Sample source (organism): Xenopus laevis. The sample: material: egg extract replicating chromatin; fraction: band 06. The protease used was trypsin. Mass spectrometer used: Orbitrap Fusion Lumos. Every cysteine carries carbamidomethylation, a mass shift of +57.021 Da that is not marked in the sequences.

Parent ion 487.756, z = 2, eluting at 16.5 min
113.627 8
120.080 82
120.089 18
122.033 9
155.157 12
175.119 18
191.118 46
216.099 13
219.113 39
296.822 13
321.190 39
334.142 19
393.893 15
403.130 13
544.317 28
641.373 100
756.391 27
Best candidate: FADPGALQR (0.98)
Mods: none
Chemical formula: C43H67N13O13
Calculated monoisotopic mass: 973.4981 Da
Share of listed intensity explained: 74%
Backbone bonds with an ion: 4 of 8
Observed mass: 973.497 Da
Stretches of unproven order: F1-A2, G5-Q8
Interpreted peaks: {"175.119": "y1 +R", "544.317": "y5", "641.373": "y6 +P", "321.190": "y6(2+)", "219.113": "b2 +FA", "334.142": "b3 +D", "191.118": "a2", "120.080": "Imm-F"}